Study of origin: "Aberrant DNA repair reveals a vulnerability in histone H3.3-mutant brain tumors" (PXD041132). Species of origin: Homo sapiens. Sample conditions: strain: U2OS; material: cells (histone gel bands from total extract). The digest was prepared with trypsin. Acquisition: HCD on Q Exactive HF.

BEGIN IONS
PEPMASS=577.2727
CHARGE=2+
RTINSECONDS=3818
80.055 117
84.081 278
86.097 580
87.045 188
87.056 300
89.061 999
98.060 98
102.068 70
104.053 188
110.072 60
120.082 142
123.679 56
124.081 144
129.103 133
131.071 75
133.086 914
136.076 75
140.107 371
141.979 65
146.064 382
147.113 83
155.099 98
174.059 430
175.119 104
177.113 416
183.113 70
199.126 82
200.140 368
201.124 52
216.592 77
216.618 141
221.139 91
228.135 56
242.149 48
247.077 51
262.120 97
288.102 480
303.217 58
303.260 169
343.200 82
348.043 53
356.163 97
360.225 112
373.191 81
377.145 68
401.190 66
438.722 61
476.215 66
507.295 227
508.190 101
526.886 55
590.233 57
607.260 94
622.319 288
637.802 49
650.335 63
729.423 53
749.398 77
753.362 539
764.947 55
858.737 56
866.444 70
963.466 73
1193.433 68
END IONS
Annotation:
immonium K-NH3: 84.08
immonium L/I: 86.10
immonium N: 87.06
immonium M: 104.05
immonium F: 120.08
y1-H2O: 129.10
a1: 146.06
y1: 147.11
b1: 174.06
b2: 288.10
y3-NH3: 343.20
y3: 360.23
a3: 373.19
internal DFN: 377.15
b3: 401.19
internal DFNV: 476.22
y4: 507.30
internal MDFN: 508.19
y5: 622.32
y6: 753.36
y7: 866.44
y8-NH3: 963.47
Leading candidate: [+42.0106]-MNIMDFNVK - 99%
PTMs: acetylation on the N-terminus
Intensity explained: 44%
Protein's organism: Homo sapiens
Observed mass: 1152.531 Da
Residues whose order the peaks leave open: N7-V8